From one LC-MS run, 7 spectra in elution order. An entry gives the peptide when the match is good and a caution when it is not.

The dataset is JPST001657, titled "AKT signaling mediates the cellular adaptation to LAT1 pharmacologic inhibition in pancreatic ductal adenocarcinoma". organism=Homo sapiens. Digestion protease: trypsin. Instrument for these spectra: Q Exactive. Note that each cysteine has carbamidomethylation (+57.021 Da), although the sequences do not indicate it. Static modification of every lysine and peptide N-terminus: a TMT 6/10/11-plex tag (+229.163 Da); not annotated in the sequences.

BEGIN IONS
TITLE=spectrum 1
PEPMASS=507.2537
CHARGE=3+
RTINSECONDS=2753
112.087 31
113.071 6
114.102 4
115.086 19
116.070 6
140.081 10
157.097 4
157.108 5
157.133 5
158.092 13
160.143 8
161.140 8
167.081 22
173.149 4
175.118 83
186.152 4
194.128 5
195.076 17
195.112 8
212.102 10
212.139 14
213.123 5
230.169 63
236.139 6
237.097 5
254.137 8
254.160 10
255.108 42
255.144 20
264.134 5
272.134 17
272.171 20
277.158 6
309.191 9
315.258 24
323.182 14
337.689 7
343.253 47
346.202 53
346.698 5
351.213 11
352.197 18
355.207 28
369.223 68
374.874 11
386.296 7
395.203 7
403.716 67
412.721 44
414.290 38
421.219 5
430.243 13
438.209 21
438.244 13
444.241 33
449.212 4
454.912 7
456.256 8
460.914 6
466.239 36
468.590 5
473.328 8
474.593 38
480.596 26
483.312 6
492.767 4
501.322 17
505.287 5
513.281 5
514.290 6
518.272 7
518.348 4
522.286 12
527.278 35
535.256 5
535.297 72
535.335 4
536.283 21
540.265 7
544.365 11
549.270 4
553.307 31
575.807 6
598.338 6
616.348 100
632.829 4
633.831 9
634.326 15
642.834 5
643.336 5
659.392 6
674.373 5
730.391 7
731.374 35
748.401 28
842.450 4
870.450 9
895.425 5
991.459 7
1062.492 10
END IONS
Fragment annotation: 175.118 y1 +R, 272.171 y2 +P, 369.223 y3 +P, 343.253 b1 +L, 414.290 b2 +A, 501.322 b3 +S, 616.348 b4 +D, 731.374 b5 +D, 444.241 b6++ +R, 492.767 b7++ +P, 157.108 y1-H2O, 158.092 y1-NH3, 254.160 y2-H2O, 255.144 y2-NH3, 351.213 y3-H2O, 352.197 y3-NH3, 438.244 y4-H3PO4, 535.297 y5-H3PO4, 346.202 y6-H3PO4++, 403.716 y7-H3PO4++, 540.265 y10-H3PO4++, 483.312 b3-H2O, 598.338 b4-H2O, 870.450 b6-NH3, 527.278 b8-H3PO4++, 575.807 b9-H3PO4++, 315.258 a1, 386.296 a2, 473.328 a3, 474.593 precursor-H3PO4+++, 195.112 int. PP, 272.134 int. DR, 112.087 imm R-NH3, 230.169 cleaved tag
Top hit: LASDDRPS[Phospho]PPR [0.99]

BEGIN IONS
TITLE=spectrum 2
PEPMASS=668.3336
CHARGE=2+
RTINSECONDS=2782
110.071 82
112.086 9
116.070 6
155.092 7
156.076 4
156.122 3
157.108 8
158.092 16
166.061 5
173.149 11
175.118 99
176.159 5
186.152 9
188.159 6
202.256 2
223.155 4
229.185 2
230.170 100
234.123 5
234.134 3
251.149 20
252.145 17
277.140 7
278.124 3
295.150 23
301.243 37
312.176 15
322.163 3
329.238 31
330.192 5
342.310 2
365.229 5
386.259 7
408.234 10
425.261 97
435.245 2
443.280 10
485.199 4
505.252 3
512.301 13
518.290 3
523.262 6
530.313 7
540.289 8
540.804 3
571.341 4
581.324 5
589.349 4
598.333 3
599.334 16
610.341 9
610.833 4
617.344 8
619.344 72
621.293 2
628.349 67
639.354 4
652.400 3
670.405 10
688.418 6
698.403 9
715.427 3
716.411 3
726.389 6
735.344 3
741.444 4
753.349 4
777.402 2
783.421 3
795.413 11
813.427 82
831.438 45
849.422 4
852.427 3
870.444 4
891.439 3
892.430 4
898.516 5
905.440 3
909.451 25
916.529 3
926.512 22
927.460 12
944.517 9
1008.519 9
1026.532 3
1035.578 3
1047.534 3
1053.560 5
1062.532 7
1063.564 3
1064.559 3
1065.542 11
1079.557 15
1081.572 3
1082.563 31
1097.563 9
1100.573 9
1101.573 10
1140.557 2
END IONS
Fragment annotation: 175.118 y1 +R, 312.176 y2 +H, 425.261 y3 +L, 540.289 y4 +D, 639.354 y5 +V, 726.389 y6 +S, 329.238 b1 +V, 386.259 b2 +G, 443.280 b3 +G, 157.108 y1-H2O, 158.092 y1-NH3, 295.150 y2-NH3, 408.234 y3-NH3, 523.262 y4-NH3, 795.413 y7-H3PO4, 852.427 y8-H3PO4, 909.451 y9-H3PO4, 512.301 b4-H3PO4, 599.334 b5-H3PO4, 698.403 b6-H3PO4, 813.427 b7-H3PO4, 926.512 b8-H3PO4, 1063.564 b9-H3PO4, 301.243 a1, 619.344 precursor-H3PO4++, 223.155 int. LH-CO, 251.149 int. LH, 110.071 imm H, 112.086 imm R-NH3, 230.170 cleaved tag, 1064.559 b9-H3PO4 M+1
Top hit: VGGS[Phospho]SVDLHR [0.70]; alternatively VGGSS[Phospho]VDLHR [0.30]

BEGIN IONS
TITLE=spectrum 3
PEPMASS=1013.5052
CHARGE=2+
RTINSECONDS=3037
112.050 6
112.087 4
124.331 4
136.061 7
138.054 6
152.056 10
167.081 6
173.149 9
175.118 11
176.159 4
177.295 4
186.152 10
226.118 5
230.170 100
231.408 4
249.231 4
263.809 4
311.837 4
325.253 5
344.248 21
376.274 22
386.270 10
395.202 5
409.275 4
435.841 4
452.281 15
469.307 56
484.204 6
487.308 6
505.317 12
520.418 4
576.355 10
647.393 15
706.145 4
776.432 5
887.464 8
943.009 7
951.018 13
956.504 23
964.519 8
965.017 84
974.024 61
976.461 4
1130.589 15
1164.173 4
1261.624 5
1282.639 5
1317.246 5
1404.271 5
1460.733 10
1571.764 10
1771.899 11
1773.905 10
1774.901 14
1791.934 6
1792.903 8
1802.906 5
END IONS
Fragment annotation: 376.274 y1 +K, 505.317 y2 +E, 576.355 y3 +A, 647.393 y4 +A, 776.432 y5 +E, 1130.589 y8 +PQE, 1261.624 y9 +M, 386.270 b1 +R, 487.308 y2-H2O, 887.464 y6-H2O, 469.307 b2-H3PO4, 964.519 precursor-H3PO4++, 484.204 int. PQEE, 112.087 imm R-NH3, 230.170 cleaved tag
Top hit: RT[Phospho]PTMPQEEAAEK [0.95]

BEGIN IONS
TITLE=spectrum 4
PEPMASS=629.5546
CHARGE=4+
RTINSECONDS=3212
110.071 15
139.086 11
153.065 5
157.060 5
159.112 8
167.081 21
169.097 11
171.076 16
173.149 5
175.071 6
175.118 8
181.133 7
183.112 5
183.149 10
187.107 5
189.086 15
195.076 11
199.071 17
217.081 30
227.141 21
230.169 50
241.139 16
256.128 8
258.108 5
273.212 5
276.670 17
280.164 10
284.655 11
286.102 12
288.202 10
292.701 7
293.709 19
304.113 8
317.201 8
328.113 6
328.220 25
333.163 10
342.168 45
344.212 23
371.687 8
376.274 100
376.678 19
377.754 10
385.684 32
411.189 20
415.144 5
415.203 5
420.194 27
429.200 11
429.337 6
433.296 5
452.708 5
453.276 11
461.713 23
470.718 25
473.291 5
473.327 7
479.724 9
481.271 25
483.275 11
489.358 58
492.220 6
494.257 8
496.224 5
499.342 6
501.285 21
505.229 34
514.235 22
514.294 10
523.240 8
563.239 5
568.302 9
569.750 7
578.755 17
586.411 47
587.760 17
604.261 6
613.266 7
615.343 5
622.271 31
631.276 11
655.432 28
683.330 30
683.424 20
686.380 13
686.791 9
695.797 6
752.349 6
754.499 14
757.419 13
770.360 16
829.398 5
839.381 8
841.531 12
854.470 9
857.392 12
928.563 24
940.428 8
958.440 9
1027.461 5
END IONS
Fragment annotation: 376.274 y1 +K, 489.358 y2 +L, 586.411 y3 +P, 293.709 y3++, 344.212 b1 +N, 481.271 b2 +H, 241.139 b2++, 568.302 b3 +S, 284.655 b3++, 683.330 b4 +D, 342.168 b4++, 770.360 b5 +S, 385.684 b5++, 857.392 b6 +S, 429.200 b6++, 958.440 b7 +T, 479.724 b7++, 523.240 b8++ +S, 587.760 b9++ +E, 631.276 b10++ +S, 695.797 b11++ +E, 655.432 y4-H3PO4, 328.220 y4-H3PO4++, 754.499 y5-H3PO4, 377.754 y5-H3PO4++, 841.531 y6-H3PO4, 928.563 y7-H3PO4, 333.163 b4-H2O++, 752.349 b5-H2O, 376.678 b5-H2O++, 839.381 b6-H2O, 420.194 b6-H2O++, 940.428 b7-H2O, 470.718 b7-H2O++, 1027.461 b8-H2O, 514.235 b8-H2O++, 578.755 b9-H2O++, 622.271 b10-H2O++, 686.791 b11-H2O++, 453.276 a2, 829.398 a6, 157.060 int. SS-H2O, 159.112 int. VS-CO, 169.097 int. VS-H2O, 171.076 int. ST-H2O, 175.071 int. SS, 187.107 int. VS, 189.086 int. ST, 199.071 int. SE-H2O, 217.081 int. SE, 286.102 int. SES-H2O, 304.113 int. SES, 110.071 imm H, 230.169 cleaved tag
Top hit: NHSDSSTSESEVSSVS[Phospho]PLK [0.99]

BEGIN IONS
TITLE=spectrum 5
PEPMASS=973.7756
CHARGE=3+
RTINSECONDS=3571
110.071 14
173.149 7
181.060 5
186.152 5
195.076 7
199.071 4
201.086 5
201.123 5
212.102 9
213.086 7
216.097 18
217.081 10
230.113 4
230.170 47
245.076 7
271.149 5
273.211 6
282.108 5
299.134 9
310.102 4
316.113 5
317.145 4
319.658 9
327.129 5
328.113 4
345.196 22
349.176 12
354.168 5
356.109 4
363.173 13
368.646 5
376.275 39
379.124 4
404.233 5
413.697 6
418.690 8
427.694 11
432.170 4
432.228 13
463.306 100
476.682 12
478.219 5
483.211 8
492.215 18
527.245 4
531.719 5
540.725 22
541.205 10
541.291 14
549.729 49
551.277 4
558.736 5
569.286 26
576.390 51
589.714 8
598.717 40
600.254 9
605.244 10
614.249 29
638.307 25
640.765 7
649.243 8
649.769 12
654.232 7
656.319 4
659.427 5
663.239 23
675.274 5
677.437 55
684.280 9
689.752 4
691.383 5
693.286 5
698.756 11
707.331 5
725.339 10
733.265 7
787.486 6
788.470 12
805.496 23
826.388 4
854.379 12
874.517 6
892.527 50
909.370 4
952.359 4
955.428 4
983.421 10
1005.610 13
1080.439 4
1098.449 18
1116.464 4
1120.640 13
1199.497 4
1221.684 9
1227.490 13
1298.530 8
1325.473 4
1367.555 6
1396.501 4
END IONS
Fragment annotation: 376.275 y1 +K, 463.306 y2 +S, 576.390 y3 +I, 677.437 y4 +T, 805.496 y5 +Q, 892.527 y6 +S, 1005.610 y7 +L, 1120.640 y8 +D, 1221.684 y9 +T, 345.196 b1 +D, 432.228 b2 +S, 569.286 b3 +H, 368.646 b4++ +S[Phospho], 952.359 b6 +SE, 476.682 b6++, 541.205 b7++ +E, 598.717 b8++ +D, 1325.473 b9 +E, 663.239 b9++, 1396.501 b10 +A, 698.756 b10++, 659.427 y4-H2O, 787.486 y5-H2O, 788.470 y5-NH3, 874.517 y6-H2O, 551.277 b3-H2O, 638.307 b4-H3PO4, 319.658 b4-H3PO4++, 725.339 b5-H3PO4, 363.173 b5-H3PO4++, 854.379 b6-H3PO4, 427.694 b6-H3PO4++, 983.421 b7-H3PO4, 492.215 b7-H3PO4++, 1098.449 b8-H3PO4, 549.729 b8-H3PO4++, 589.714 b8-H2O++, 1227.490 b9-H3PO4, 614.249 b9-H3PO4++, 654.232 b9-H2O++, 1298.530 b10-H3PO4, 649.769 b10-H3PO4++, 689.752 b10-H2O++, 693.286 b11-H3PO4++, 733.265 b11-H2O++, 404.233 a2, 541.291 a3, 199.071 int. SE-H2O, 201.086 int. EA, 201.123 int. LS, 212.102 int. QT-H2O, 216.097 int. SQ, 217.081 int. SE, 230.113 int. QT, 245.076 int. ED, 299.134 int. SQT-H2O, 316.113 int. DEA, 317.145 int. SQT, 432.170 int. SQTD, 110.071 imm H, 230.170 cleaved tag
Top hit: DSHS[Phospho]SEEDEASSQTDLSQTISK [0.65]; alternatively DSHSS[Phospho]EEDEASSQTDLSQTISK [0.35]

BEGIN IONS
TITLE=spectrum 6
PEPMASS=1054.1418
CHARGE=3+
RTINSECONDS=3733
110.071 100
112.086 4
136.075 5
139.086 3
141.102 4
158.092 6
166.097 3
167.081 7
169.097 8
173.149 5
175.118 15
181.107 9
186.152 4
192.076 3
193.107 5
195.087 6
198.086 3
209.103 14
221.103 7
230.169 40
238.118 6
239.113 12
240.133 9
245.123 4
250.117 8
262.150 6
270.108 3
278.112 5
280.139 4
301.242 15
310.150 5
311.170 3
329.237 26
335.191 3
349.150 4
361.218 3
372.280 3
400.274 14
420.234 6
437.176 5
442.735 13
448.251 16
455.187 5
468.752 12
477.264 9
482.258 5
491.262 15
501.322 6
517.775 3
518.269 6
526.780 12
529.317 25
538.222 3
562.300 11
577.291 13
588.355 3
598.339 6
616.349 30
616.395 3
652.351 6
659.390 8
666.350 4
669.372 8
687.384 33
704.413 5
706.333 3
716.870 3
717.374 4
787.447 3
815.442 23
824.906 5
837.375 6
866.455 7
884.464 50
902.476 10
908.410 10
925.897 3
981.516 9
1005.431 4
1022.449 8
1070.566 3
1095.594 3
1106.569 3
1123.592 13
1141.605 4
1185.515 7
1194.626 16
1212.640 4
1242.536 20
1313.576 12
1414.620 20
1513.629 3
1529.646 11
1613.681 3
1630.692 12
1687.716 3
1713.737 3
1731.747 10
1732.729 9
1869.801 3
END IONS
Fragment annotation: 175.118 y1 +R, 262.150 y2 +S, 361.218 y3 +V, 448.251 y4 +S, 577.291 y5 +E, 706.333 y6 +E, 837.375 y7 +M, 908.410 y8 +A, 1022.449 y9 +N, 1185.515 y10 +Y, 1242.536 y11 +G, 1313.576 y12 +A, 1414.620 y13 +T, 1529.646 y14 +D, 1630.692 y15 +T, 1731.747 y16 +T, 329.237 b1 +V, 400.274 b2 +A, 529.317 b3 +E, 616.349 b4 +S, 687.384 b5 +A, 815.442 b6 +Q, 158.092 y1-NH3, 245.123 y2-NH3, 1005.431 y9-NH3, 1613.681 y15-NH3, 1713.737 y16-H2O, 925.897 y17-H2O++, 598.339 b4-H2O, 669.372 b5-H2O, 884.464 b7-H3PO4, 981.516 b8-H3PO4, 1123.592 b10-H3PO4, 1194.626 b11-H3PO4, 666.350 b12-H3PO4++, 716.870 b13-H3PO4++, 824.906 b15-H3PO4++, 301.242 a1, 372.280 a2, 501.322 a3, 588.355 a4, 659.390 a5, 787.447 a6, 141.102 int. PA-CO, 169.097 int. PA, 181.107 int. AH-CO, 209.103 int. AH, 221.103 int. HT-H2O, 239.113 int. HT, 240.133 int. PAA, 250.117 int. YN-CO, 278.112 int. YN, 280.139 int. AAH, 310.150 int. AHT, 311.170 int. PAAA, 349.150 int. YNA, 455.187 int. HTTD, 110.071 imm H, 112.086 imm R-NH3, 136.075 imm Y, 230.169 cleaved tag, 717.374 b13-H3PO4++ M+1
Top hit: VAESAQS[Phospho]PAAAHTTDTAGYNAMEESVSR [0.98]

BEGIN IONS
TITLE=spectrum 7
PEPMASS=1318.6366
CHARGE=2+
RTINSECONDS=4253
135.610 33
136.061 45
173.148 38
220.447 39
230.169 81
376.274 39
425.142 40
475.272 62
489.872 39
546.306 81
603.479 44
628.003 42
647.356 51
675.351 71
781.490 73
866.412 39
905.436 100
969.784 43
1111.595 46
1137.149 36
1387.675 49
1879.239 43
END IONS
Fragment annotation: 781.490 y7, 866.412 y15++, 475.272 b3 +SGT, 546.306 b4 +A, 675.351 b5 +E, 905.436 b7 +TE, 647.356 a5, 230.169 cleaved tag
Top hit: SGTAETEPVEQDS[Phospho]SQPSLPLVR [0.35]; alternatively SGTAETEPVEQDSS[Phospho]QPSLPLVR [0.25]; alternatively other [0.40]